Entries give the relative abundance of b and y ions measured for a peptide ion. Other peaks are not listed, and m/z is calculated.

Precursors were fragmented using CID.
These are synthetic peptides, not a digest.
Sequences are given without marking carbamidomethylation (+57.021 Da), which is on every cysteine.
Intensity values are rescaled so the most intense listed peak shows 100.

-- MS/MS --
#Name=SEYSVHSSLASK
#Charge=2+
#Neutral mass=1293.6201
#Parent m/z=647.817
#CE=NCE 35
217.082 = 12 [b2]
234.145 = 6 [y2]
296.669 = 1 [y6(2+)]
305.182 = 6 [y3]
365.198 = 8 [y7(2+)]
380.145 = 7 [b3]
395.672 = 3 [b7(2+)]
414.732 = 6 [y8(2+)]
418.266 = 4 [y4]
439.188 = 3 [b8(2+)]
458.248 = 13 [y9(2+)]
467.177 = 6 [b4]
495.730 = 3 [b9(2+)]
505.298 = 16 [y5]
531.249 = 20 [b10(2+)]
539.780 = 100 [y10(2+)]
566.246 = 11 [b5]
574.765 = 11 [b11(2+)]
592.330 = 43 [y6]
604.301 = 17 [y11(2+)]
703.305 = 18 [b6]
729.389 = 73 [y7]
790.337 = 12 [b7]
828.457 = 23 [y8]
877.369 = 4 [b8]
915.489 = 31 [y9]
990.453 = 4 [b9]
1061.490 = 14 [b10]
1078.553 = 19 [y10]
1148.522 = 9 [b11]

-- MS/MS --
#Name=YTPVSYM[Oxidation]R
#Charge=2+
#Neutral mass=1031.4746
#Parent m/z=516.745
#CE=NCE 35
265.118 = 21 [b2]
384.689 = 100 [y6(2+)]
435.213 = 2 [y7(2+)]
461.239 = 3 [b4]
485.218 = 3 [y3]
572.250 = 12 [y4]
671.318 = 2 [y5]
768.371 = 47 [y6]

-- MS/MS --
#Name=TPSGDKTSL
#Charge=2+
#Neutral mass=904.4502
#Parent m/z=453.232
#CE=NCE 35
132.102 = 2 [y1]
199.108 = 31 [b2]
219.134 = 7 [y2]
286.140 = 3 [b3]
320.182 = 2 [y3]
343.161 = 2 [b4]
344.169 = 16 [b7(2+)]
354.182 = 9 [y7(2+)]
387.685 = 15 [b8(2+)]
402.709 = 100 [y8(2+)]
458.188 = 2 [b5]
563.304 = 5 [y5]
586.283 = 5 [b6]
620.325 = 16 [y6]
687.331 = 8 [b7]
707.357 = 55 [y7]
774.363 = 8 [b8]
804.410 = 3 [y8]

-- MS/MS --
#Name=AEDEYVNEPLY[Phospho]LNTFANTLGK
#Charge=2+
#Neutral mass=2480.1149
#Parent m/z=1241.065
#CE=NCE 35
418.266 = 2 [y4]
445.157 = 2 [b4]
532.309 = 5 [y5]
603.346 = 10 [y6]
608.220 = 4 [b5]
661.313 = 1 [y11(2+)]
707.288 = 6 [b6]
750.414 = 9 [y7]
766.381 = 4 [y13(2+)]
821.331 = 4 [b7]
851.462 = 9 [y8]
887.924 = 1 [y15(2+)]
937.458 = 1 [y16(2+)]
950.374 = 19 [b8]
965.505 = 17 [y9]
1018.990 = 5 [y17(2+)]
1078.589 = 29 [y10]
1083.511 = 2 [y18(2+)]
1141.025 = 2 [y19(2+)]
1160.511 = 4 [b10]
1321.619 = 13 [y11]
1403.540 = 8 [b11]
1434.703 = 3 [y12]
1516.624 = 6 [b12]
1531.756 = 100 [y13]
1630.667 = 2 [b13]
1660.798 = 8 [y14]
1731.715 = 3 [b14]
1774.841 = 26 [y15]
1873.910 = 9 [y16]
1878.783 = 4 [b15]
1949.820 = 3 [b16]

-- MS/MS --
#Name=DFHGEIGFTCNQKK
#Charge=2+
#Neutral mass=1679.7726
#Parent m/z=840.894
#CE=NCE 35
275.208 = 3 [y2]
400.162 = 19 [b3]
403.266 = 4 [y3]
452.203 = 2 [b8(2+)]
457.183 = 8 [b4]
491.742 = 2 [y8(2+)]
502.727 = 1 [b9(2+)]
517.309 = 6 [y4]
548.284 = 4 [y9(2+)]
582.743 = 2 [b10(2+)]
586.226 = 45 [b5]
612.806 = 6 [y10(2+)]
639.764 = 3 [b11(2+)]
641.316 = 14 [y11(2+)]
677.340 = 12 [y5]
699.310 = 43 [b6]
703.793 = 6 [b12(2+)]
709.846 = 100 [y12(2+)]
756.331 = 18 [b7]
767.841 = 15 [b13(2+)]
778.388 = 27 [y6]
783.380 = 96 [y13(2+)]
903.400 = 21 [b8]
925.456 = 11 [y7]
982.477 = 83 [y8]
1004.447 = 8 [b9]
1095.562 = 46 [y9]
1164.478 = 4 [b10]
1224.604 = 12 [y10]
1278.521 = 7 [b11]
1281.626 = 59 [y11]
1406.579 = 15 [b12]
1534.674 = 5 [b13]

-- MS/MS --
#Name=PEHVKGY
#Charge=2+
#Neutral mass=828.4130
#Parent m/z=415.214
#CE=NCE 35
182.081 = 12 [y1]
227.103 = 33 [b2]
239.103 = 24 [y2]
296.166 = 12 [b5(2+)]
302.166 = 41 [y5(2+)]
324.677 = 12 [b6(2+)]
364.162 = 19 [b3]
367.198 = 37 [y3]
463.230 = 20 [b4]
466.266 = 26 [y4]
591.325 = 15 [b5]
603.325 = 100 [y5]
648.346 = 6 [b6]
732.367 = 11 [y6]